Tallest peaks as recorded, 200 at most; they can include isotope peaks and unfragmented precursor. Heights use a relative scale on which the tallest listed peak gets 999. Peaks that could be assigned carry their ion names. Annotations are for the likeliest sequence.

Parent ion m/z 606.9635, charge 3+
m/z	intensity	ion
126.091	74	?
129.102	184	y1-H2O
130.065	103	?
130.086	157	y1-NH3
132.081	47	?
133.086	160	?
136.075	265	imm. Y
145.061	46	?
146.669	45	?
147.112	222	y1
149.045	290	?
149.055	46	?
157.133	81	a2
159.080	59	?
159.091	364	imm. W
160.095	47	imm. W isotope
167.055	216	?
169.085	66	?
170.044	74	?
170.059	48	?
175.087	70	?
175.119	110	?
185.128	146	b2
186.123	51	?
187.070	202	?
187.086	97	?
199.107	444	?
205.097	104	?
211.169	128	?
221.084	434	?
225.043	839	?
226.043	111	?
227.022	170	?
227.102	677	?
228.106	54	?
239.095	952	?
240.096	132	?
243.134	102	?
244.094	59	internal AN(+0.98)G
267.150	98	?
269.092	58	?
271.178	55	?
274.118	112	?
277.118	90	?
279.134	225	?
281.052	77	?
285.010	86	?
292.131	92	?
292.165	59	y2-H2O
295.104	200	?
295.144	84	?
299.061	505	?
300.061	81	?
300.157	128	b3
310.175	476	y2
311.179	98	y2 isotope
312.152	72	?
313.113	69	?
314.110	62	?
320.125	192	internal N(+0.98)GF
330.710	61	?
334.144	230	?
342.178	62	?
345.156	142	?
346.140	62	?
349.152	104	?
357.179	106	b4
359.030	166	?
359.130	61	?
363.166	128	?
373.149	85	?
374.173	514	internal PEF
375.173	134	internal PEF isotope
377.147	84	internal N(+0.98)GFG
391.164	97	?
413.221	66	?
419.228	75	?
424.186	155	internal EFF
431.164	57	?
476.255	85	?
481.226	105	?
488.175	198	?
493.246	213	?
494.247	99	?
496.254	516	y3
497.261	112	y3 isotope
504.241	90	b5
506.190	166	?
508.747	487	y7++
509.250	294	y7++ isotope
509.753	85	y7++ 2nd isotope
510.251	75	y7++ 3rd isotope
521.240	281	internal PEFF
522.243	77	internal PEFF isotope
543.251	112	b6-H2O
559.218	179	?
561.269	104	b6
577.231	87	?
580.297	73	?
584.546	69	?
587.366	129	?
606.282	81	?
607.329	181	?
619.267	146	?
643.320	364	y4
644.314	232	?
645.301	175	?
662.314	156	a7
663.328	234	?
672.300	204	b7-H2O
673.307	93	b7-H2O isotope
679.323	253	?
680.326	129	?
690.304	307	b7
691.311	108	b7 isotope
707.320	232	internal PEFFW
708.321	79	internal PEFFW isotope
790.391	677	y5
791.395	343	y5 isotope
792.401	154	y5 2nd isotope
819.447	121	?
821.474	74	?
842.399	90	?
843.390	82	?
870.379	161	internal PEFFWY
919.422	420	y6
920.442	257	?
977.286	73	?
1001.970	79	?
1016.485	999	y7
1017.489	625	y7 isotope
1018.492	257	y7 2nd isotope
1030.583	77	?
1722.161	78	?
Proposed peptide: LAN(+0.98)GFGEIPEFFWYK (prob. 99%)
Mods: deamidation on N3; Formula: C91H119N17O23; Explained intensity: 45%; Backbone bonds with an ion: 13 of 14; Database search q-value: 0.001; Source protein: Larval serum protein 1 gamma chain (Lsp1gamma, P11997); Location: 337-351

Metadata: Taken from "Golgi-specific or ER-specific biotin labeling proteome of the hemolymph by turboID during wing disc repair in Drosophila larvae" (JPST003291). The sample was obtained from Drosophila melanogaster. Experimental condition: material: larval hemolymph; genotype: fat body Mgat2-V5-TurboID (Golgi-targeted); treatment: wing disc ablation. Digestion: trypsin. Instrument used: Q Exactive. Fragmentation used: HCD.